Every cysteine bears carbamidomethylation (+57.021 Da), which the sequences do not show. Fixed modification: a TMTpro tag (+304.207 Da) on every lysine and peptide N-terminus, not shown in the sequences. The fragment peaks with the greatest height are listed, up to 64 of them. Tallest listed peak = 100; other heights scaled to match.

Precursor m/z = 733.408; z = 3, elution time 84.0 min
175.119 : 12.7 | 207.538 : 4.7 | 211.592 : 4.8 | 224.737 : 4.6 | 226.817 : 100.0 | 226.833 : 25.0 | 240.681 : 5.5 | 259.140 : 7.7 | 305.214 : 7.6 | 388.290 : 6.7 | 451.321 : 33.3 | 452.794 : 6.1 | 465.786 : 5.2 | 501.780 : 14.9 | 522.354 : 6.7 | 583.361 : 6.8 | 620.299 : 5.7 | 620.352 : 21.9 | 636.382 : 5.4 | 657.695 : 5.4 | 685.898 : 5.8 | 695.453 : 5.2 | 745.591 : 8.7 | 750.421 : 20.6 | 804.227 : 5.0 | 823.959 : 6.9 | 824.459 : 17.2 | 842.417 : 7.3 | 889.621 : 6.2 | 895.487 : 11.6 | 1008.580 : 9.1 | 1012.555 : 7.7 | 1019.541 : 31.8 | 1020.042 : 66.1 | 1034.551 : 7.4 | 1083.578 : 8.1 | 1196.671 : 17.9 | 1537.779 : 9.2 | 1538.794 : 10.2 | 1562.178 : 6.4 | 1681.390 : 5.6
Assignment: VTRPEDLALAEFYLTR, almost certain, 99%
Modifications: only the fixed ones
Explained intensity: 23%
Bond coverage: 8 of 15
Peak identities:
175.119: y1+
259.140: y2-NH3+
305.214: cleaved tag
501.780: b6++
685.898: b10++
750.421: b11++
823.959: b12++
1012.555: y8+
1083.578: y9+
1196.671: y10+
1537.779: y13+
1538.794: y13+ M+1

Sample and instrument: The protein sample was treated with trypsin for digestion. The data come from Orbitrap Fusion Lumos.